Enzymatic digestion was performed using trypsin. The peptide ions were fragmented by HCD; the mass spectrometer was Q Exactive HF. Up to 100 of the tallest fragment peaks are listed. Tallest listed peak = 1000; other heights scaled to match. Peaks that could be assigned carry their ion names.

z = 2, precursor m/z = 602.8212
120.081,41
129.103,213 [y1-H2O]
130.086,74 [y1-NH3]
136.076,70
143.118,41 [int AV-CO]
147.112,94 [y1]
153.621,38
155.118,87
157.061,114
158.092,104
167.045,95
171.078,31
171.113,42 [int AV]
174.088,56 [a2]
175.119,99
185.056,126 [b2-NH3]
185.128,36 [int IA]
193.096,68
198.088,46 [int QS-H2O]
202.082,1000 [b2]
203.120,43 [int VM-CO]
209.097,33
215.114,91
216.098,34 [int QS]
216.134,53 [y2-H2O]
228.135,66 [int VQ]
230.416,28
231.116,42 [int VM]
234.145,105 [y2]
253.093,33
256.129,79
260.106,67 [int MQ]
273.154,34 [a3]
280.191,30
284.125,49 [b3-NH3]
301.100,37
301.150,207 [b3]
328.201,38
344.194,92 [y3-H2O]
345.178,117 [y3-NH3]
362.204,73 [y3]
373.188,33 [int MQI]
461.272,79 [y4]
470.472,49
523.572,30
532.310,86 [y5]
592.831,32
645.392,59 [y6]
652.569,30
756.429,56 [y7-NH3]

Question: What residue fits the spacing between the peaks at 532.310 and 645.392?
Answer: The gap is 113.082, which matches leucine or isoleucine (L/I), residue mass 113.084.

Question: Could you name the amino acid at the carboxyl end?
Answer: That is lysine (K).

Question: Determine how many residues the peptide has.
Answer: Number of residues: 11.

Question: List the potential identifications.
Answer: SNVMQIAVQSK
Posterior probability: 0.99
Next best: n/a

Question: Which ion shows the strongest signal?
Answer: The peak at m/z 202.082 is b2: the first 2 residues (SN), charge 1+.

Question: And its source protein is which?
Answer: Putative periplasmic pilus exported chaperone (yfcS, A0A3S0XE72, Aeromonas veronii), residues 121 to 131; number of other genes with the same peptide: 3.

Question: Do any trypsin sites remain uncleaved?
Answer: None present.

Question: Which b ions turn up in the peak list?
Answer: b2 and b3.